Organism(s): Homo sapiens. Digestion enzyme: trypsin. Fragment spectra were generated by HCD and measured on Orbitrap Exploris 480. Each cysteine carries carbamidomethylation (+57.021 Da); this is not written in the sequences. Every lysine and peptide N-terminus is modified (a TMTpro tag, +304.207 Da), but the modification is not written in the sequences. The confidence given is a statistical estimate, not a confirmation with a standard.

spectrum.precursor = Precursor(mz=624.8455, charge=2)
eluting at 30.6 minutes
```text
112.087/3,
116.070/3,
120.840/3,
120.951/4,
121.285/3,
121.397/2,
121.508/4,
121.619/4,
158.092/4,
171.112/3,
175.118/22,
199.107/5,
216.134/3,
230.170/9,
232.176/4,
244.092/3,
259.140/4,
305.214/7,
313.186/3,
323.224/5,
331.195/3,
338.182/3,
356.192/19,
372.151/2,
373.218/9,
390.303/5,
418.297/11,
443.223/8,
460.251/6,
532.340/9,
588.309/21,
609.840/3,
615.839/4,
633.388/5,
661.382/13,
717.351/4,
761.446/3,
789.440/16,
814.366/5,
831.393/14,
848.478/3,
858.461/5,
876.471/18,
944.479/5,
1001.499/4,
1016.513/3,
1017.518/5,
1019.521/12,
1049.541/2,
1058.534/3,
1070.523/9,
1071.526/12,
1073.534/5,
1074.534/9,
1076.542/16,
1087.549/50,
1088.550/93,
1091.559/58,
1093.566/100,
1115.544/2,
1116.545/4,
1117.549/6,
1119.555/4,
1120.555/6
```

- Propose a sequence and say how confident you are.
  {"LNEQSPTR": "99%"}

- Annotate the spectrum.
  m/z 175.118: y_1
m/z 373.218: y_3
m/z 460.251: y_4
m/z 588.309: y_5
m/z 717.351: y_6
m/z 831.393: y_7
m/z 418.297: b_1
m/z 532.340: b_2
m/z 661.382: b_3
m/z 789.440: b_4
m/z 876.471: b_5
m/z 158.092: y_1-17
m/z 259.140: y_2-17
m/z 356.192: y_3-17
m/z 443.223: y_4-17
m/z 814.366: y_7-17
m/z 858.461: b_5-18
m/z 390.303: a_1
m/z 633.388: a_3
m/z 761.446: a_4
m/z 848.478: a_5
m/z 615.839: p-18^2
m/z 372.151: internal-NEQ
m/z 112.087: immonium R-17
m/z 305.214: intact tag

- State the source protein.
  Vesicle-trafficking protein SEC22b (SEC22B, O75396), residues 44 to 51.